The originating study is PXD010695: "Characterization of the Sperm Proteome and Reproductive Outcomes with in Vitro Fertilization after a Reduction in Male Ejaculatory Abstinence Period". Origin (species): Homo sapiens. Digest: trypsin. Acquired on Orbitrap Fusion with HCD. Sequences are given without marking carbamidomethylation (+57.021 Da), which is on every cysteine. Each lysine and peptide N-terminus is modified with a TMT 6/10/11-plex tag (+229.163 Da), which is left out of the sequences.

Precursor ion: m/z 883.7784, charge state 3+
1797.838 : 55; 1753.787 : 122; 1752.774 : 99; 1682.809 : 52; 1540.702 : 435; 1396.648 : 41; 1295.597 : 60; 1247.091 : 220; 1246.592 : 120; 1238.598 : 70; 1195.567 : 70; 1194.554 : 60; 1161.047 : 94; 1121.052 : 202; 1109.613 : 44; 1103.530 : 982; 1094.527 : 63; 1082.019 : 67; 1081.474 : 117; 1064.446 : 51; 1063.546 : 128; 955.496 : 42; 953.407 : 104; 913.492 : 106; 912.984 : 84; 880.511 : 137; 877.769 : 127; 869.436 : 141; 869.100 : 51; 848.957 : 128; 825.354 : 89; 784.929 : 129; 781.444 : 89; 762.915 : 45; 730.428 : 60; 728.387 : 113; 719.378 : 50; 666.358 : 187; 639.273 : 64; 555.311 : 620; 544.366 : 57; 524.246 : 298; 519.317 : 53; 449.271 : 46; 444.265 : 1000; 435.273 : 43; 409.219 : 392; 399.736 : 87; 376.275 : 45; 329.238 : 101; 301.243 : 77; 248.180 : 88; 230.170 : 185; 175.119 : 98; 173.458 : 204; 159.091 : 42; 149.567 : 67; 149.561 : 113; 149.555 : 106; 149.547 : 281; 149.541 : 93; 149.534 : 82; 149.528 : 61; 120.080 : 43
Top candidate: VDPTRVPDGSTTLQQWDDFSR
How sure: 99%
Modifications: only the fixed ones
Calculated mass: 2648.3033 Da
Mass error: +3.8 ppm
Explained intensity: 76%
Cleavages seen: 15 of 20
From protein: Tektin-2 (TEKT2, Q9UIF3)
Protein positions: 203-223
Species: Homo sapiens
Neutral mass: 2648.313 Da
Peak assignments:
b2+	444.265
y19++	1103.530
b8++	555.311
y13+	1540.702
y3+	409.219
y4+	524.246
b18++	1121.052
internal PTRVPD	666.358
cleaved tag	230.170
b6-NH3+	880.511
b13++	784.929
b17++	1063.546
b14++	848.957
precursor-H2O+++	877.769
y15+ isotope	1753.787
y8+	1081.474
b12++	728.387
b15++ isotope	913.492
y7+	953.407
b1+	329.238
y15+	1752.774
y1+	175.119
y20++	1161.047
y6+	825.354
b5-NH3+	781.444
b5++	399.736
b15++	912.984
a1+	301.243
y9+ isotope	1195.567
y5+	639.273
y19-H2O++	1094.527
y9+	1194.554
y10+	1295.597
y8-NH3+	1064.446
b12-H2O++	719.378
b6++	449.271
b8+	1109.613
Imm-F	120.080
Imm-W	159.091
y11+	1396.648